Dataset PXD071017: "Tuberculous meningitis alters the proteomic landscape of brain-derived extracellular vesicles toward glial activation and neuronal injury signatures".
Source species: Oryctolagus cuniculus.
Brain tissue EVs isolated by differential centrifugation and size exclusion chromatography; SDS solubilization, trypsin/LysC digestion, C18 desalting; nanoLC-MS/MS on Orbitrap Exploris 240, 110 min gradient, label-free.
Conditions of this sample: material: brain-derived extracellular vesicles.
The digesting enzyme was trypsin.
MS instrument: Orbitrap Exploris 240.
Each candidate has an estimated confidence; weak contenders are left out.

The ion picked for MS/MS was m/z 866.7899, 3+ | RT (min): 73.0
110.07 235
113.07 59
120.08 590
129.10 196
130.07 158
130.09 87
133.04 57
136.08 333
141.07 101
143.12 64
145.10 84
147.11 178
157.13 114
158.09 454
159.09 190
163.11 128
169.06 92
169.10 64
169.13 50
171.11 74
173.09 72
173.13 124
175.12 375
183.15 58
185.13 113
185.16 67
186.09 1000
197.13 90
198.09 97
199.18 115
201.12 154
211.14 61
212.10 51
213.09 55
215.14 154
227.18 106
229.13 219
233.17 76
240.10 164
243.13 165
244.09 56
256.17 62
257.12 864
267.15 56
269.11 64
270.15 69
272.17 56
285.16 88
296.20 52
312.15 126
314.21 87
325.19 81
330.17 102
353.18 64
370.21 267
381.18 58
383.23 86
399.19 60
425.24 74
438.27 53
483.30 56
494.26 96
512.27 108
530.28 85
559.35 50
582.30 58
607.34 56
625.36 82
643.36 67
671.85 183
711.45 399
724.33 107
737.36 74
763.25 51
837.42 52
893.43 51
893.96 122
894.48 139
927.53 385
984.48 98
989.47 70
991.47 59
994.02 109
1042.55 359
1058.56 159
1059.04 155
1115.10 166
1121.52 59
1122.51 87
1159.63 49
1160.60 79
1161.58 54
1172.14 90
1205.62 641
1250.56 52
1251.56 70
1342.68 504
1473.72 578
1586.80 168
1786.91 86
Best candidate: NAALLESISLIMHYDSEPNLLVR 99%
Modified residues: none
Calculated mass: 2597.3523 Da
Error: -1.7 ppm
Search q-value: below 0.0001
Source protein: AP-2 complex subunit alpha (AP2A1, A0A5F9DAM7)
Location: 361-383
Organism: Oryctolagus cuniculus
Residues whose order the peaks leave open: N1-A2, S7-I8, S9-L10, S16-E17, P18-V22
Identified fragments:
| m/z | ion |
|---|---|
| 175.12 | y1 |
| 711.45 | y6 |
| 927.53 | y8 |
| 1042.55 | y9 |
| 1205.62 | y10 |
| 1342.68 | y11 |
| 671.85 | y11++ |
| 1473.72 | y12 |
| 737.36 | y12++ |
| 1586.80 | y13 |
| 1786.91 | y15 |
| 893.96 | y15++ |
| 994.02 | y17++ |
| 186.09 | b2 |
| 257.12 | b3 |
| 370.21 | b4 |
| 483.30 | b5 |
| 169.06 | b2-NH3 |
| 240.10 | b3-NH3 |
| 353.18 | b4-NH3 |
| 984.48 | b18-NH3++ |
| 158.09 | a2 |
| 229.13 | a3 |
| 157.13 | int(AL-CO) |
| 173.13 | int(SI-CO) |
| 185.13 | int(AL) |
| 199.18 | int(LL-CO) |
| 201.12 | int(SI) |
| 212.10 | int(PN) |
| 215.14 | int(LE-CO) |
| 227.18 | int(LL) |
| 243.13 | int(LE) |
| 256.17 | int(AAL) |
| 269.11 | int(MH) |
| 296.20 | int(ISL-H2O) |
| 312.15 | int(LES-H2O) |
| 314.21 | int(ISL) |
| 325.19 | int(PNL) |
| 330.17 | int(LES) |
| 110.07 | imm H |
| 136.08 | imm Y |